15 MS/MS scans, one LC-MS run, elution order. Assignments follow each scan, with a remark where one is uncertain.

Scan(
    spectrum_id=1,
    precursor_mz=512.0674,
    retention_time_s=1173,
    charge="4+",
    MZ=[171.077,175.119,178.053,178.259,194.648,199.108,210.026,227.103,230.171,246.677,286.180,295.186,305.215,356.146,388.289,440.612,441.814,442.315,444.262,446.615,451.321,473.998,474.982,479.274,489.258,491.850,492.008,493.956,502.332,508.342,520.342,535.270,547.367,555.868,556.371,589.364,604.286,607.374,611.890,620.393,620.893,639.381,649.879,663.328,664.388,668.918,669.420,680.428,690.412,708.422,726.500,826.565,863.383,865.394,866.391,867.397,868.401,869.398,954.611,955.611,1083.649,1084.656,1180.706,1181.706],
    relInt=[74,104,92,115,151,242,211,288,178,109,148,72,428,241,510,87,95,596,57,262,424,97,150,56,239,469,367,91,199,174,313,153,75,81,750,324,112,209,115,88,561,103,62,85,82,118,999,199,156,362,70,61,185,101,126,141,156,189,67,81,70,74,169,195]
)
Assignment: K[TMTpro]SSTPEEVK[TMTpro]K[TMTpro] [0.99]
PTMs: a TMTpro tag on K1, a TMTpro tag on K9 and a TMTpro tag on K10
Calculated monoisotopic mass: 2044.2350 Da
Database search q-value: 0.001
From protein: Cofilin-1 (Cfl1, P18760)
Precursor neutral mass: 2044.240 Da
Assignments: 451.321: y1; 442.315: y2 2+; 491.850: y3 2+; 556.371: y4 2+; 620.893: y5 2+; 669.420: y6 2+; 446.615: y6 3+; 520.342: b2; 607.374: b3; 708.422: b4; 547.367: y4-H2O 2+; 611.890: y5-H2O 2+; 502.332: b2-H2O; 589.364: b3-H2O; 295.186: b3-H2O 2+; 690.412: b4-H2O; 680.428: a4; 199.108: internal-TP; 227.103: internal-PE; 356.146: internal-PEE; 305.215: tag ion

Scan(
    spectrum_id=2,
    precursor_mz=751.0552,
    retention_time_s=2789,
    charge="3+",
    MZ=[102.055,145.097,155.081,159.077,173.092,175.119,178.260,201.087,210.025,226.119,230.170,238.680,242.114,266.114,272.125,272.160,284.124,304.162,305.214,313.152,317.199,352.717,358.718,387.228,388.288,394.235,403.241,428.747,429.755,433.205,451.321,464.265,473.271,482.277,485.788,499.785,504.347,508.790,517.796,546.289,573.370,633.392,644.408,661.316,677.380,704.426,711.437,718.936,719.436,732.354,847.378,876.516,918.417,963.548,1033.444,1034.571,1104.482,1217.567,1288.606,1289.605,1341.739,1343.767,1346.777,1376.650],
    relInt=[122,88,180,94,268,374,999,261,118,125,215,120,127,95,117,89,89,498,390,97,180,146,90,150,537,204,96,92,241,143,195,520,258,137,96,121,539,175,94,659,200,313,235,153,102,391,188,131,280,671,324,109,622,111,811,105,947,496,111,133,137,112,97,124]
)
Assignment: K[TMTpro]AEATASALADADADLEER [0.65]; alternatively [TMTpro]-KAEATASALADADADLEER [0.30]
Localization is not certain.
From protein: Charged multivesicular body protein 2a (Chmp2a, Q9DB34)
Precursor neutral mass: 2250.144 Da
Assignments under the best match: 175.119: y1; 304.162: y2; 433.205: y3; 546.289: y4; 661.316: y5; 732.354: y6; 847.378: y7; 918.417: y8; 1033.444: y9; 1104.482: y10; 1217.567: y11; 1288.606: y12; 504.347: b2; 633.392: b3; 317.199: b3 2+; 704.426: b4; 352.717: b4 2+; 403.241: b5 2+; 876.516: b6; 963.548: b7; 482.277: b7 2+; 517.796: b8 2+; 394.235: b5-H2O 2+; 429.755: b6-H2O 2+; 473.271: b7-H2O 2+; 508.790: b8-H2O 2+; 145.097: internal-AT-CO; 155.081: internal-AT-H2O; 159.077: internal-AS; 173.092: internal-AT; 201.087: internal-AE; 272.125: internal-AEA; 272.160: internal-SAL; 102.055: immonium E; 305.214: tag ion; 1289.605: y12 isotope

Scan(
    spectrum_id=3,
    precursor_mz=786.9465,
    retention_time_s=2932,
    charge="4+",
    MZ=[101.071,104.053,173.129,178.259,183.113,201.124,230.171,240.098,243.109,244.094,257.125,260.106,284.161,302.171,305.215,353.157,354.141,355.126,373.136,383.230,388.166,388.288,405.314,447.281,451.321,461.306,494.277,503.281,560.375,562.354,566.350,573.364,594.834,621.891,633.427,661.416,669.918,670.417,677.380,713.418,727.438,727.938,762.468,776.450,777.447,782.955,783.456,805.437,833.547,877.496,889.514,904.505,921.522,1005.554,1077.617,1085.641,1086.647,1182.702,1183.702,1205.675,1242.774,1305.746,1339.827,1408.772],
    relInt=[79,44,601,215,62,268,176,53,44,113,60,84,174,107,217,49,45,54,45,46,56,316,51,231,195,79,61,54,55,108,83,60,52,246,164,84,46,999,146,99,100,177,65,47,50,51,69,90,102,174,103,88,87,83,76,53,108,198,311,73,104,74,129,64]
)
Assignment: TVTVK[TMTpro]EDQVMQQNPPK[TMTpro]FDK[TMTpro] [0.99]
PTMs: a TMTpro tag on K5, a TMTpro tag on K16 and a TMTpro tag on K19
Calculated monoisotopic mass: 3143.7471 Da
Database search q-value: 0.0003
From protein: Myosin-7 (Myh7, Q91Z83)
Precursor neutral mass: 3143.757 Da
Assignments: 451.321: y1; 566.350: y2; 713.418: y3; 573.364: y4 2+; 1242.774: y5; 621.891: y5 2+; 1339.827: y6; 670.417: y6 2+; 447.281: y6 3+; 727.438: y7 2+; 201.124: b2; 302.171: b3; 833.547: b5; 1077.617: b7; 1205.675: b8; 661.416: y6-H2O 2+; 782.955: y8-NH3 2+; 183.113: b2-H2O; 284.161: b3-H2O; 383.230: b4-H2O; 173.129: a2; 243.109: internal-QN; 244.094: internal-DQ; 257.125: internal-QQ; 260.106: internal-MQ; 355.126: internal-EDQ-H2O; 373.136: internal-EDQ; 388.166: internal-MQQ; 562.354: internal-K[TMTpro]E; 633.427: internal-TVK[TMTpro]; 677.380: internal-K[TMTpro]ED; 762.468: internal-TVK[TMTpro]E; 776.450: internal-VK[TMTpro]ED; 805.437: internal-K[TMTpro]EDQ; 889.514: internal-PPK[TMTpro]FD; 101.071: immonium Q; 104.053: immonium M; 305.215: tag ion; 783.456: y8-NH3 2+ isotope

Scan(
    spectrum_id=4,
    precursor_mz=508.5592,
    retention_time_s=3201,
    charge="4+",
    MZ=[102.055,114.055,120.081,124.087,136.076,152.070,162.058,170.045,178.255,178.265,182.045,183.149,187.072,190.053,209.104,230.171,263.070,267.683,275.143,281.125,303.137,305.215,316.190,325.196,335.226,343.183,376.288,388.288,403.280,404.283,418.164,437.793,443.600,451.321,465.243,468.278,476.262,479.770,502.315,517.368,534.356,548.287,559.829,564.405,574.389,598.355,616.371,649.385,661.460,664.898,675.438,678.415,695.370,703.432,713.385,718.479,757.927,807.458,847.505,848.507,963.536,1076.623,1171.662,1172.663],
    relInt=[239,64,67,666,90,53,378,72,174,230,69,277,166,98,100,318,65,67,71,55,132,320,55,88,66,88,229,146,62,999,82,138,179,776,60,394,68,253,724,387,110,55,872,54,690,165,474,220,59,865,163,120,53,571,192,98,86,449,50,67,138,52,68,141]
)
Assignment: [TMTpro]-VIGEPIDERGPIK[TMTpro] [0.99]
PTMs: a TMTpro tag on the N-terminus and a TMTpro tag on K13
Calculated monoisotopic mass: 2030.2021 Da
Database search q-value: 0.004
From protein: ATP synthase F(1) complex catalytic subunit beta, mitochondrial (Atp5f1b, P56480)
Precursor neutral mass: 2030.208 Da
Assignments: 451.321: y1; 564.405: y2; 661.460: y3; 718.479: y4; 437.793: y5 2+; 502.315: y6 2+; 559.829: y7 2+; 616.371: y8 2+; 664.898: y9 2+; 443.600: y9 3+; 757.927: y11 2+; 404.283: b1; 517.368: b2; 574.389: b3; 703.432: b4; 376.288: a1; 675.438: a4; 187.072: internal-GE; 102.055: immonium E; 305.215: tag ion

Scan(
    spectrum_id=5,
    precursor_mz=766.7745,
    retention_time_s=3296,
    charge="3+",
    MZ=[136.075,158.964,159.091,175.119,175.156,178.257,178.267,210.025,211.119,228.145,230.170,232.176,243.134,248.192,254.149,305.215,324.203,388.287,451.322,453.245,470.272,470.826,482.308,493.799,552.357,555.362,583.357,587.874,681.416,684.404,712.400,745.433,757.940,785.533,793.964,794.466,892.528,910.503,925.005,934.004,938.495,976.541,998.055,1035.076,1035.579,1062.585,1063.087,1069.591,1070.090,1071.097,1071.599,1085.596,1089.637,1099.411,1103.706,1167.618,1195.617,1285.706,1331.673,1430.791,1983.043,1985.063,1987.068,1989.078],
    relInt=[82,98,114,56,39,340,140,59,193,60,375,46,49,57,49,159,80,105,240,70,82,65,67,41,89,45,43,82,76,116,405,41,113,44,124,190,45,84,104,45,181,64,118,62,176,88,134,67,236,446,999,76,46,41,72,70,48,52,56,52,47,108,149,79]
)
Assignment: ARLEIEPEWAYGK[TMTpro]K[TMTpro] [0.99]
PTMs: a TMTpro tag on K13 and a TMTpro tag on K14
Calculated monoisotopic mass: 2297.3029 Da
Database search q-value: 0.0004
From protein: Peptidyl-prolyl cis-trans isomerase FKBP3 (Fkbp3, Q62446)
Precursor neutral mass: 2297.302 Da
Assignments: 451.322: y1; 470.826: y3 2+; 1103.706: y4; 552.357: y4 2+; 587.874: y5 2+; 745.433: y7 2+; 793.964: y8 2+; 228.145: b2; 470.272: b4; 583.357: b5; 712.400: b6; 938.495: b8; 1195.617: b10; 211.119: b2-NH3; 324.203: b3-NH3; 453.245: b4-NH3; 555.362: a5; 684.404: a6; 910.503: a8; 1167.618: a10; 136.075: immonium Y; 159.091: immonium W; 305.215: tag ion; 794.466: y8 2+ isotope

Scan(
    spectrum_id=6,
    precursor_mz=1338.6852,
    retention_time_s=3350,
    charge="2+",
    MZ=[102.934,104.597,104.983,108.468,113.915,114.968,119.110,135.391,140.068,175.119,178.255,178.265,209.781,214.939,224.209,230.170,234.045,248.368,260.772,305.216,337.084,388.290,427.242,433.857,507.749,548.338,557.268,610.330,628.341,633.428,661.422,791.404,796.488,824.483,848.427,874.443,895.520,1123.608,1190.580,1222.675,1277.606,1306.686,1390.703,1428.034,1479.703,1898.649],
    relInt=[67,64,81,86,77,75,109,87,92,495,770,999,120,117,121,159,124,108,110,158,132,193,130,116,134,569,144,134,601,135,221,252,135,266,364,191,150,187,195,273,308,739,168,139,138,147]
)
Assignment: K[TMTpro]DLYANNVLSGGTTM[Oxidation]YPGIADR [0.75]; alternatively [TMTpro]-KDLYANNVLSGGTTM[Oxidation]YPGIADR [0.10]
Localization is not certain.
Precursor neutral mass: 2675.356 Da
Assignments under the best match: 175.119: y1; 628.341: y6; 791.404: y7; 548.338: b2; 661.422: b3; 824.483: b4; 895.520: b5; 1123.608: b7; 1222.675: b8; 610.330: y6-H2O; 874.443: y8-CH4SO; 1190.580: y12-CH4SO; 1277.606: y13-CH4SO; 1390.703: y14-CH4SO; 633.428: a3; 796.488: a4; 1306.686: prec-CH4SO 2+; 305.216: tag ion

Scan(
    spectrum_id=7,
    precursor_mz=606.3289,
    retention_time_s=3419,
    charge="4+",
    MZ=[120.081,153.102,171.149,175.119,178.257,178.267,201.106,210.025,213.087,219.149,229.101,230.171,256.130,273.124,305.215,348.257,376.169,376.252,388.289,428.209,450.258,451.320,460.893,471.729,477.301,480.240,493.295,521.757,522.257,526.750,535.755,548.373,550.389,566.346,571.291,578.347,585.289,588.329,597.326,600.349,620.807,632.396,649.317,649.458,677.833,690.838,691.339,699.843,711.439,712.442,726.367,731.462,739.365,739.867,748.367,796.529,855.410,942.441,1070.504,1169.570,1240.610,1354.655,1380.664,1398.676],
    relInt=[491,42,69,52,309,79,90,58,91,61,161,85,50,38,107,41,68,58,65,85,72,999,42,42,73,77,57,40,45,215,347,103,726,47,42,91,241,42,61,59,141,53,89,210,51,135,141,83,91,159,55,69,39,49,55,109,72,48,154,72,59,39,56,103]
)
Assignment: RGHVFEESQVAGTPMFVVK[TMTpro] [0.99]
PTMs: a TMTpro tag on K19
Calculated monoisotopic mass: 2421.2799 Da
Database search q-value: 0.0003
From protein: Elongation factor 2 (Eef2, P58252)
Precursor neutral mass: 2421.286 Da
Assignments: 451.320: y1; 550.389: y2; 649.458: y3; 796.529: y4; 450.258: b4; 597.326: b5; 726.367: b6; 855.410: b7; 428.209: b7 2+; 942.441: b8; 471.729: b8 2+; 1070.504: b9; 535.755: b9 2+; 1169.570: b10; 585.289: b10 2+; 1240.610: b11; 620.807: b11 2+; 649.317: b12 2+; 1398.676: b13; 699.843: b13 2+; 748.367: b14 2+; 526.750: b9-H2O 2+; 1380.664: b13-H2O; 690.838: b13-H2O 2+; 739.365: b14-H2O 2+; 201.106: internal-PM-CO; 229.101: internal-PM; 256.130: internal-GTP; 376.169: internal-PMF; 120.081: immonium F; 305.215: tag ion; 691.339: b13-H2O 2+ isotope; 739.867: b14-H2O 2+ isotope

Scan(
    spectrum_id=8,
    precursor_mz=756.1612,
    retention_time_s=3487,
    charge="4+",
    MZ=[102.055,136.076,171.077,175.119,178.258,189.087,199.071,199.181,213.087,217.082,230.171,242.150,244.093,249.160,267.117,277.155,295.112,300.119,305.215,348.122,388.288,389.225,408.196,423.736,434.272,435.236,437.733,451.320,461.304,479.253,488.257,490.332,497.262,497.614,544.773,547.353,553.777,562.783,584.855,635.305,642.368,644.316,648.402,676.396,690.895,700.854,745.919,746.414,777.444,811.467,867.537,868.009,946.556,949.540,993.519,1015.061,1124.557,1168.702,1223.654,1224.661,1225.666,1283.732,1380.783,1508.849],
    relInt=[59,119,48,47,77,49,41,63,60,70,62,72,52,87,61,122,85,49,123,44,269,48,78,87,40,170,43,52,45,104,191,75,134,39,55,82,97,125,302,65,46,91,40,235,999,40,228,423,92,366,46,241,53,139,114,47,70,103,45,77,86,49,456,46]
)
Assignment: K[TMTpro]GGETSEMYLIQPDTSIK[TMTpro]PYR [0.99]
PTMs: a TMTpro tag on K1 and a TMTpro tag on K18
Calculated monoisotopic mass: 3020.6138 Da
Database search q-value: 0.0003
From protein: Fibrinogen beta chain (Fgb, Q8K0E8)
Precursor neutral mass: 3020.616 Da
Assignments: 175.119: y1; 435.236: y3; 867.537: y4; 434.272: y4 2+; 1168.702: y7; 584.855: y7 2+; 1283.732: y8; 642.368: y8 2+; 1380.783: y9; 690.895: y9 2+; 1508.849: y10; 811.467: y11 2+; 868.009: y12 2+; 949.540: y13 2+; 1015.061: y14 2+; 490.332: b2; 547.353: b3; 676.396: b4; 777.444: b5; 389.225: b5 2+; 993.519: b7; 497.262: b7 2+; 1124.557: b8; 562.783: b8 2+; 644.316: b9 2+; 700.854: b10 2+; 745.919: y10-H2O 2+; 746.414: y10-NH3 2+; 423.736: b6-H2O 2+; 488.257: b7-H2O 2+; 553.777: b8-H2O 2+; 635.305: b9-H2O 2+; 648.402: a4; 171.077: internal-TS-H2O; 189.087: internal-TS; 199.071: internal-SE-H2O; 213.087: internal-PD; 217.082: internal-SE; 242.150: internal-IQ; 244.093: internal-GGE; 249.160: internal-YL-CO; 267.117: internal-MY-CO; 277.155: internal-YL; 295.112: internal-MY; 348.122: internal-SEM; 408.196: internal-MYL; 946.556: internal-PDTSIK[TMTpro]; 102.055: immonium E; 136.076: immonium Y; 305.215: tag ion

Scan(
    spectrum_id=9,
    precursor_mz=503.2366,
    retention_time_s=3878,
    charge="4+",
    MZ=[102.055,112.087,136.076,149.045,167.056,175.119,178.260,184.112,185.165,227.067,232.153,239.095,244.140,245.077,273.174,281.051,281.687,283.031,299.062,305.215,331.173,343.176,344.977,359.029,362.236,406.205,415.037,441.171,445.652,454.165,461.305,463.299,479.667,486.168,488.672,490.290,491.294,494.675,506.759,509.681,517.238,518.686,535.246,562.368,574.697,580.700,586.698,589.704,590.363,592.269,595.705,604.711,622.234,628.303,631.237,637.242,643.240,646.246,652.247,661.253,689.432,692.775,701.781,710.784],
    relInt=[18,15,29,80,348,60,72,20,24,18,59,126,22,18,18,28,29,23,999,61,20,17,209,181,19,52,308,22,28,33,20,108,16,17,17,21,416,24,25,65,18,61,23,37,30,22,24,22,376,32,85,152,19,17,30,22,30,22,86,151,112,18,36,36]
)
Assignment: [TMTpro]-WVVIGDENYGEGSSR with a calcium ion in place of two protons (+37.947 Da); the site is not settled [0.90]
From protein: Aconitate hydratase, mitochondrial (Aco2, Q99KI0)
Precursor neutral mass: 2008.917 Da
Assignments: 175.119: y1; 406.205: y4; 535.246: y5; 592.269: y6; 518.686: y9 2+; 604.711: y11 2+; 661.253: y12 2+; 710.784: y13 2+; 491.294: b1; 590.363: b2; 689.432: b3; 244.140: y2-H2O; 331.173: y3-H2O; 517.238: y5-H2O; 509.681: y9-H2O 2+; 595.705: y11-H2O 2+; 652.247: y12-H2O 2+; 701.781: y13-H2O 2+; 463.299: a1; 562.368: a2; 102.055: immonium E; 112.087: immonium R-NH3; 136.076: immonium Y; 305.215: tag ion

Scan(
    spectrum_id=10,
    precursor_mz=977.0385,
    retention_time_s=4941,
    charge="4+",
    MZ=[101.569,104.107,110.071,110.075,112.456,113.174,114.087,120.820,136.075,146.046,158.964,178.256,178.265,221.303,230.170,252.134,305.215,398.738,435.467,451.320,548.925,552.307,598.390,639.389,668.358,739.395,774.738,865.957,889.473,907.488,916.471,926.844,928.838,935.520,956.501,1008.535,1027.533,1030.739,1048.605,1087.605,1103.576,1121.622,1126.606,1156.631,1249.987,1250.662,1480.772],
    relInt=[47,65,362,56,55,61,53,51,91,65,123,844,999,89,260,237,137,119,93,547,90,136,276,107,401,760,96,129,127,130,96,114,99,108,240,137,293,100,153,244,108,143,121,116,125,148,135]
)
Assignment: [TMTpro]-SFEAPATINSASLHPEK[TMTpro]EFLVAGGEDFK[TMTpro] isolated at M+1 [0.90]
PTMs: a TMTpro tag on the N-terminus, a TMTpro tag on K17 and a TMTpro tag on K28
Calculated monoisotopic mass: 3903.0876 Da
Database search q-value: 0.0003
From protein: Serine-threonine kinase receptor-associated protein (Strap, Q9Z1Z2)
Precursor neutral mass: 3904.125 Da (M+1 peak)
Assignments: 451.320: y1; 598.390: y2; 956.501: y6; 1027.533: y7; 1126.606: y8; 1087.605: y14 2+; 668.358: b3; 739.395: b4; 907.488: b6; 1008.535: b7; 1121.622: b8; 1480.772: b12; 865.957: b14 2+; 926.844: b20 3+; 889.473: b6-H2O; 1250.662: b18-H2O 2+; 935.520: internal-PEK[TMTpro]EF; 1048.605: internal-PEK[TMTpro]EFL; 110.071: immonium H; 305.215: tag ion

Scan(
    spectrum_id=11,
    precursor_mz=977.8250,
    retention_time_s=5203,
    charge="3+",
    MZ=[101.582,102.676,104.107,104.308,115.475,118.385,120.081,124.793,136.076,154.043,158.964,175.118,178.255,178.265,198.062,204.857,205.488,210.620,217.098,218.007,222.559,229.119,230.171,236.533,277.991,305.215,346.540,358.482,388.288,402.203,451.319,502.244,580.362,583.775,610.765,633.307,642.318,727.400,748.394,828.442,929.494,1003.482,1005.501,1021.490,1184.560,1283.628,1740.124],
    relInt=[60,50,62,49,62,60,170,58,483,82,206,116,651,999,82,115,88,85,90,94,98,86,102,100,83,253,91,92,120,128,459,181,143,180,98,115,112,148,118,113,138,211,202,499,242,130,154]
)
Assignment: no peptide assigned
Precursor neutral mass: 2930.453 Da

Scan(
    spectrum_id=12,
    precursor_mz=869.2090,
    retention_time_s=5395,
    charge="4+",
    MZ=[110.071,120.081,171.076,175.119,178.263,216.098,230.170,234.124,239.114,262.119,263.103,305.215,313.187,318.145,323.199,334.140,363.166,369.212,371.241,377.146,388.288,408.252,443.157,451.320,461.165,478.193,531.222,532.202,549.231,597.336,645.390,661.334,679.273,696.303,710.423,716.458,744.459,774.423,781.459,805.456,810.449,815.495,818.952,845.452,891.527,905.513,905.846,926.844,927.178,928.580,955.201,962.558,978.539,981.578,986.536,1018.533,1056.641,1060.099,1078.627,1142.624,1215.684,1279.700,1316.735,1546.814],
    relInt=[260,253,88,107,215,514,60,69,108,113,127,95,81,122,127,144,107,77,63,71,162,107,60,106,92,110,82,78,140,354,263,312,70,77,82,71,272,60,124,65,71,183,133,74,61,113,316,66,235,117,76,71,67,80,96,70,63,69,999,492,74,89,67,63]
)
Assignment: TNFDAFPDK[TMTpro]VAIQLNDTHPSLAIPELM[Oxidation]R [0.80]; alternatively TNFDAFPDK[TMTpro]VAIQLNDTHPSLAIP[Oxidation]ELMR [0.10]
Localization is not certain.
Precursor neutral mass: 3472.807 Da
Assignments under the best match: 175.119: y1; 661.334: y5; 774.423: y6; 845.452: y7; 1142.624: y10; 926.844: y22 3+; 216.098: b2; 363.166: b3; 478.193: b4; 549.231: b5; 696.303: b6; 371.241: y3-CH4SO; 597.336: y5-CH4SO; 710.423: y6-CH4SO; 781.459: y7-CH4SO; 981.578: y9-CH4SO; 1078.627: y10-CH4SO; 1215.684: y11-CH4SO; 1316.735: y12-CH4SO; 461.165: b4-NH3; 531.222: b5-H2O; 532.202: b5-NH3; 679.273: b6-NH3; 313.187: internal-AIQ; 334.140: internal-FDA; 369.212: internal-PSLA; 377.146: internal-NFD; 645.390: internal-PDK[TMTpro]; 744.459: internal-PDK[TMTpro]V; 815.495: internal-PDK[TMTpro]VA; 928.580: internal-PDK[TMTpro]VAI; 110.071: immonium H; 120.081: immonium F; 305.215: tag ion

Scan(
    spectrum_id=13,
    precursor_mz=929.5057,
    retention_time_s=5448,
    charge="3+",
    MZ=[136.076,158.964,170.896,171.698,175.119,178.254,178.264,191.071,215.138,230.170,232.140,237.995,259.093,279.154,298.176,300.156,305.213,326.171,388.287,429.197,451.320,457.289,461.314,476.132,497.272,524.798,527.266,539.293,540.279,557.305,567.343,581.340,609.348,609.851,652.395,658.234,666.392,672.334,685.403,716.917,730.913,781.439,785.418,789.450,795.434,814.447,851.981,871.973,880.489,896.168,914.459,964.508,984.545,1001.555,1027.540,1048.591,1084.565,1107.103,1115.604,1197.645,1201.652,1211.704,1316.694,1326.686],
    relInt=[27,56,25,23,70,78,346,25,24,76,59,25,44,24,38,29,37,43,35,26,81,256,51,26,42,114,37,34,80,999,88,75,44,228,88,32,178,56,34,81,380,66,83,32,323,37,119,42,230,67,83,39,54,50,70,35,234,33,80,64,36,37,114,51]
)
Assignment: [TMTpro]-RPFTQNLGLEELGIELDPK[Succinyl]GR [0.90]
PTMs: a TMTpro tag on the N-terminus and succinylation on K19
Calculated monoisotopic mass: 2785.4935 Da
From protein: Dihydrolipoyl dehydrogenase, mitochondrial (Dld, O08749)
Precursor neutral mass: 2785.495 Da
Assignments: 175.119: y1; 232.140: y2; 557.305: y4; 279.154: y4 2+; 672.334: y5; 785.418: y6; 914.459: y7; 1027.540: y8; 1084.565: y9; 1197.645: y10; 1326.686: y11; 461.314: b1; 1048.591: b6; 524.798: b6 2+; 581.340: b7 2+; 609.851: b8 2+; 666.392: b9 2+; 730.913: b10 2+; 795.434: b11 2+; 851.981: b12 2+; 880.489: b13 2+; 1001.555: b15 2+; 1115.604: b17 2+; 539.293: y4-H2O; 540.279: y4-NH3; 789.450: b4-NH3; 1201.652: b8-NH3; 871.973: b13-NH3 2+; 1107.103: b17-NH3 2+; 259.093: internal-EE; 298.176: internal-PK[Succinyl]-CO; 300.156: internal-GLE; 326.171: internal-PK[Succinyl]; 429.197: internal-GLEE; 305.213: tag ion

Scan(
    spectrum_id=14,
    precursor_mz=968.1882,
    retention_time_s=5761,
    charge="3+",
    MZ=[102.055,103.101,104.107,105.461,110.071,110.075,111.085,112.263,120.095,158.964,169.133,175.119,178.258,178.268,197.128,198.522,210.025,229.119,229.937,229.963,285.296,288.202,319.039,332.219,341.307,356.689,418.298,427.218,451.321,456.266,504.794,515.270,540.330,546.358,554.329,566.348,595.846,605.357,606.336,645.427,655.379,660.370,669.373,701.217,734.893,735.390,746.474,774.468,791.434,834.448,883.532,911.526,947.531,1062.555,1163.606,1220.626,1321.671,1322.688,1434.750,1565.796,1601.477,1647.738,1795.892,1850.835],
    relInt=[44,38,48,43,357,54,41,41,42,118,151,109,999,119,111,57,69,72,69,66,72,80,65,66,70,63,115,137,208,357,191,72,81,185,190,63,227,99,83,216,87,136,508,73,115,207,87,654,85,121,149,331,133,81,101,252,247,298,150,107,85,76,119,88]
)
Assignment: [TMTpro]-LQVEHPVTEMITGTDLVEW[Trp->Kynurenin]QLR [0.85]; alternatively anything else [0.15]
PTMs: a TMTpro tag on the N-terminus and oxidation to kynurenine on W19
Calculated monoisotopic mass: 2901.5231 Da
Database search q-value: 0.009
From protein: Methylcrotonoyl-CoA carboxylase subunit alpha, mitochondrial (Mccc1, Q99MR8)
Precursor neutral mass: 2901.543 Da
Assignments: 175.119: y1; 288.202: y2; 606.336: y4; 834.448: y6; 947.531: y7; 1062.555: y8; 1163.606: y9; 1220.626: y10; 1321.671: y11; 1434.750: y12; 1565.796: y13; 1795.892: y15; 418.298: b1; 546.358: b2; 645.427: b3; 774.468: b4; 911.526: b5; 456.266: b5 2+; 504.794: b6 2+; 554.329: b7 2+; 669.373: b9 2+; 734.893: b10 2+; 791.434: b11 2+; 595.846: b8-H2O 2+; 660.370: b9-H2O 2+; 746.474: a4; 883.532: a5; 169.133: internal-PV-CO; 197.128: internal-PV; 229.119: internal-VE; 427.218: internal-PVTE; 102.055: immonium E; 110.071: immonium H

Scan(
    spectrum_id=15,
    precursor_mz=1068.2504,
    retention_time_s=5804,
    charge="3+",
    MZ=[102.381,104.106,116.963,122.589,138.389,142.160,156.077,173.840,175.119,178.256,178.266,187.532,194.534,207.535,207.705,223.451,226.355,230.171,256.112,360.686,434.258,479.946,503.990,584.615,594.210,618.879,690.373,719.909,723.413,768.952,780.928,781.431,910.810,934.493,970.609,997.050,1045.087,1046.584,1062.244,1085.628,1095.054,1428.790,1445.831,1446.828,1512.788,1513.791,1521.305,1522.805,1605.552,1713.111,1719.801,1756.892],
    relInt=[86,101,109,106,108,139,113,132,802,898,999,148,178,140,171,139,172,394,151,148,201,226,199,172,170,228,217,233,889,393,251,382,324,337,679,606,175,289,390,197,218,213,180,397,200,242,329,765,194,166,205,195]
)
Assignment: [TMTpro]-EK[TMTpro]EQLMASDDFGRDLASVQALLR isolated at M+2 [0.90]
PTMs: a TMTpro tag on the N-terminus and a TMTpro tag on K2
Calculated monoisotopic mass: 3199.7156 Da
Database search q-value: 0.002
From protein: Spectrin alpha chain, non-erythrocytic 1 (Sptan1, P16546)
Precursor neutral mass: 3201.729 Da (M+2 peak)
Assignments: 175.119: y1; 970.609: y9; 1085.628: y10; 1445.831: y13; 723.413: y13 2+; 780.928: y14 2+; 434.258: b1; 618.879: b5 2+; 719.909: b7 2+; 1513.791: b22 2+; 1428.790: y13-NH3; 1095.054: y20-NH3 2+; 781.431: y14 2+ isotope; 1446.828: y13 isotope

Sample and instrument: Sampled organism(s): Mus musculus. Sample conditions: material: heart. The protease used was trypsin. The spectra come from Orbitrap Fusion Lumos, and fragmentation was by HCD.